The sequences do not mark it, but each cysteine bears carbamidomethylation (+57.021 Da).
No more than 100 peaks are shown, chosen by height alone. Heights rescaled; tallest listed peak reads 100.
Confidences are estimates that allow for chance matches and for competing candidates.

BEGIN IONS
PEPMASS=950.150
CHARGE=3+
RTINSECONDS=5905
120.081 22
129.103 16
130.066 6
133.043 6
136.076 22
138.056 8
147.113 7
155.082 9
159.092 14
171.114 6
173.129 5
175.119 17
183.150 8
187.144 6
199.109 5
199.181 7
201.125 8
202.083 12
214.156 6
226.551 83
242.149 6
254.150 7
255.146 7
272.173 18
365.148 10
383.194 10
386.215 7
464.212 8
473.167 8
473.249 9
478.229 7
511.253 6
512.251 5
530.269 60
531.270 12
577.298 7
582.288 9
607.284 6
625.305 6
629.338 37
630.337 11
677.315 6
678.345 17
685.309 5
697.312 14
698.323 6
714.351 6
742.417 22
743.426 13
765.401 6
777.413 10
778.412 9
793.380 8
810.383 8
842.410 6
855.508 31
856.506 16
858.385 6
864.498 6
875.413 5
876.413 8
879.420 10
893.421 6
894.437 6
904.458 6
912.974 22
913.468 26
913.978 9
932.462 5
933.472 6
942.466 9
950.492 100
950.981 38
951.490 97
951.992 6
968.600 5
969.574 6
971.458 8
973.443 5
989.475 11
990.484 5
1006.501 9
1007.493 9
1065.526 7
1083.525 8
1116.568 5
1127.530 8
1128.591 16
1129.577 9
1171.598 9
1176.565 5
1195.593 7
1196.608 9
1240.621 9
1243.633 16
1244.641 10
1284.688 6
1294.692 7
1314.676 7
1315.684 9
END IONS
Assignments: 120.08 [immonium F]; 133.04 [immonium C(cam)]; 136.08 [immonium Y]; 155.08 [int. PG]; 175.12 [y1]; 202.08 [b2]; 254.15 [int. PGV]; 255.15 [y2-NH3]; 272.17 [y2]; 365.15 [b3]; 383.19 [int. PGVE]; 386.22 [y3]; 473.25 [y4]; 478.23 [b4]; 511.25 [int. PGVEQ]; 530.27 [y5]; 531.27 [y5 isotope]; 582.29 [int. PGVEQA]; 607.28 [b5-H2O]; 625.31 [b5]; 629.34 [y6]; 630.34 [y6 isotope]; 742.42 [y7]; 743.43 [y7 isotope]; 810.38 [b7]; 855.51 [y8]; 856.51 [y8 isotope]; 893.42 [b8-H2O]; 904.46 [y17-NH3++]; 912.97 [y17++]; 913.47 [y17++ isotope]; 913.98 [y17++ 2nd isotope]; 968.60 [y9]; 1006.50 [b9-H2O]; 1007.49 [b9-NH3]; 1243.63 [y11]; 1244.64 [y11 isotope]; 1314.68 [y12]; 1315.68 [y24-NH3++]
Peptide matches: {"SNYLFNATIPGVEQADCILLVGSNPR": "99%"}
PTMs: only the fixed ones; Theoretical neutral mass: 2847.4225 Da; Cleavages seen: 17 of 25; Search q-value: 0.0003; Order taken from the database: S1-N2, N6-A7, T8-I9, P10-Q14, D16-C17

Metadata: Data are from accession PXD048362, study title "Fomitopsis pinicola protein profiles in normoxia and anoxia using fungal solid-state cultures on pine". The sample under study is from Fomitopsis pinicola. The proteins were cleaved with trypsin. The instrument in this experiment was Orbitrap Exploris 480.